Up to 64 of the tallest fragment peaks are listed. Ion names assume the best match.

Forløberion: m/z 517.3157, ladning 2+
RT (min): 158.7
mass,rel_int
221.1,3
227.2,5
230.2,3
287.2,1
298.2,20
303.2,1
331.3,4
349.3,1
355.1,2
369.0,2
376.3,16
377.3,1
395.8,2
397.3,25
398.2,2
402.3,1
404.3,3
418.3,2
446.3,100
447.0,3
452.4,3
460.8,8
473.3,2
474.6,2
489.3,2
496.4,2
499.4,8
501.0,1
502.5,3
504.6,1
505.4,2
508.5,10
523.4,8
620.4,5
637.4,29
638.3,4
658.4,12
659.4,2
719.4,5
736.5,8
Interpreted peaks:
| m/z | ion |
|---|---|
| 227.2 | b2 |
| 298.2 | b3 |
| 376.3 | y1 |
| 377.3 | y1 isotope |
| 397.3 | b4 |
| 398.2 | b4 isotope |
| 404.3 | y5 2+ |
| 460.8 | y6 2+ |
| 505.4 | y2-H2O |
| 508.5 | parent-H2O 2+ |
| 523.4 | y2 |
| 620.4 | y3-NH3 |
| 637.4 | y3 |
| 638.3 | y3 isotope |
| 658.4 | b6 |
| 659.4 | b6 isotope |
| 719.4 | y4-NH3 |
| 736.5 | y4 |
Top hit: (ac)-ALAVNFK(tmt) (99%)
PTMs: acetylation on the N-terminus and a TMT 6/10/11-plex tag on K7
Formula: C46[13C]4H81N10[15N]O12
Calculated mass: 1032.6171 Da
Mass error: -0.2 ppm
Explained intensity: 53%
From protein: NTF2-related export protein 2 (Nxt2, Q3UNA4)
Residues: 2-8

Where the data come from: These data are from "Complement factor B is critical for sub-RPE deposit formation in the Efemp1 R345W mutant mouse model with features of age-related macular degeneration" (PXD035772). organism=Mus musculus. Enzyme: trypsin. Instrument: Orbitrap Fusion Lumos (fragmentation by CID). MS2 resolution: low (0.5 m/z tolerance).